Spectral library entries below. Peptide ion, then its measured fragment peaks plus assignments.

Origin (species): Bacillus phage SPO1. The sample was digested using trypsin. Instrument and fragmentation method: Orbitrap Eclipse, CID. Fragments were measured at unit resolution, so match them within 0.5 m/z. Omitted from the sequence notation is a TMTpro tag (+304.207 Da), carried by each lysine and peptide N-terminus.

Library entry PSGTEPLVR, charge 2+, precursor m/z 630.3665
230.0, 7
305.3, 4
424.1, 3
437.1, 5
451.0, 7
452.1, 4
453.0, 5
460.8, 3
467.0, 8 <y4-NH3>
484.1, 96 <y4>
484.9, 5
485.3, 6
489.2, 6 <b2>
493.5, 5
545.8, 3
576.5, 8
598.1, 5
598.6, 3
599.6, 3
601.2, 4
602.0, 6
607.7, 3
608.3, 5
612.2, 4
613.1, 6 <y5>
615.4, 3
620.4, 6
621.2, 31 <p-H2O^2+>
621.9, 3
622.2, 4
639.1, 3
639.9, 3
647.2, 5 <b4>
748.1, 7 <a5>
758.1, 6 <b5-H2O>
767.3, 5
771.0, 8 <y7>
776.1, 100 <b5>
777.1, 12 <b5 M+1>
790.2, 3
866.1, 4
867.7, 4
955.3, 19
956.3, 3
986.3, 17 <b7>
987.0, 4
1027.2, 9
1028.1, 5
1030.4, 9
1031.2, 4
1081.2, 3
1085.2, 24 <b8>
1086.0, 4
1098.0, 15
1098.5, 6
1099.3, 59
1100.3, 32
1101.3, 33
1102.2, 46
1103.3, 44
1104.3, 73
1105.4, 51
1129.3, 6
1133.2, 4
Posterior probability: 98%

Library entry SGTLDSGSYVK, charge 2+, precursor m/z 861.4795
305.0, 23
391.9, 8 <b1>
450.1, 12
451.2, 77 <y1>
531.8, 10
550.3, 21 <y2 or b3>
551.0, 10
631.2, 8
632.1, 19
635.3, 15 <a4>
663.2, 10 <b4>
671.0, 18
700.0, 8
710.6, 8
713.3, 11 <y3>
720.7, 8
748.0, 17
758.2, 9
775.0, 9
778.2, 94 <b5>
779.1, 10 <b5 M+1>
808.2, 12
810.1, 11
811.8, 8
826.5, 16
828.7, 17
829.6, 8
830.4, 9
831.0, 15
834.3, 13
835.3, 9
839.2, 31
840.1, 11
842.6, 14
843.4, 21
843.9, 18
852.2, 13 <p-H2O^2+>
852.7, 10
926.2, 9 <y6-H2O>
944.3, 100 <y6>
945.1, 16
987.6, 11
1009.5, 9 <b8>
1060.0, 14
1125.7, 13
1172.2, 39 <y8 or b9>
1172.9, 12
1271.3, 36 <b10>
1272.0, 16
1330.2, 28
1417.4, 8
1489.2, 11
1492.6, 15
1544.1, 16
1547.5, 10
1560.4, 16
1561.5, 29
1562.6, 12
1563.4, 12
1564.5, 27
1565.6, 28
1566.5, 32
1567.2, 8
1567.7, 48
Posterior probability: 98%

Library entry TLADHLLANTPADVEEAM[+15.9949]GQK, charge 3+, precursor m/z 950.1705
421.8, 55 <b5^2+>
451.1, 87 <y1>
478.1, 17 <b6^2+>
478.5, 17
534.5, 24 <b7^2+>
535.0, 18
564.1, 19
570.0, 34 <b8^2+>
570.6, 13
627.7, 13
636.1, 25 <y3>
656.0, 28
663.9, 15
668.9, 14
677.4, 17
678.1, 30 <b10^2+>
705.0, 27 <b4>
706.0, 15 <b4 M+1>
747.9, 64 <y11^2+>
753.1, 15
761.4, 13
764.7, 12
783.0, 18 <y4>
810.1, 25 <b13-H2O^2+>
819.2, 14
819.9, 36 <b13^2+>
855.1, 21 <y13^2+>
869.3, 33 <b14^2+>
870.9, 20
873.4, 14
918.5, 29
919.1, 21
922.2, 18
923.2, 29
929.1, 100
932.0, 13
933.8, 25
941.2, 14
984.1, 13
997.9, 17 <b16^2+>
1015.5, 16
1030.8, 24
1033.7, 41 <b17^2+>
1068.1, 19
1069.1, 15
1072.6, 17 <y17^2+>
1107.1, 22 <b18^2+>
1107.7, 17
1112.2, 24 <y7>
1123.7, 14
1135.9, 30 <b19^2+>
1141.0, 16
1191.3, 13
1199.3, 53
1200.1, 76 <b20^2+>
1200.7, 19
1201.3, 15
1327.3, 13
1338.6, 13
1345.0, 13
1355.2, 13
1494.3, 41 <y11>
1495.1, 34 <y11 M+1>
1496.1, 17
Posterior probability: 99%

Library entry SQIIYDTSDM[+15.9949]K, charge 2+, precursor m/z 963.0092
392.2, 1
451.2, 2
520.1, 2 <b2>
534.0, 5
598.1, 5 <y2>
605.4, 2
633.1, 4 <b3>
746.2, 8 <b4>
799.9, 1
837.1, 4
844.7, 1
901.2, 10 <y5>
909.3, 5 <b5>
913.1, 1
914.3, 1
922.1, 6
930.2, 1
930.9, 100
932.5, 2
944.7, 5
953.7, 1
1016.3, 4 <y6>
1024.4, 12 <b6>
1115.3, 3
1125.5, 1 <b7>
1179.3, 5 <y7>
1228.3, 2
1292.3, 2 <y8>
1293.3, 1 <y8 M+1>
1327.4, 10 <b9>
1328.4, 1 <b9 M+1>
1405.5, 2
1474.5, 2 <b10>
1533.6, 1
1695.5, 2
1700.5, 1
1703.6, 1
1704.5, 1
1705.5, 1
1764.6, 3
1765.5, 2
1767.6, 4
1768.6, 2
1769.5, 4
1770.6, 4
Posterior probability: 99%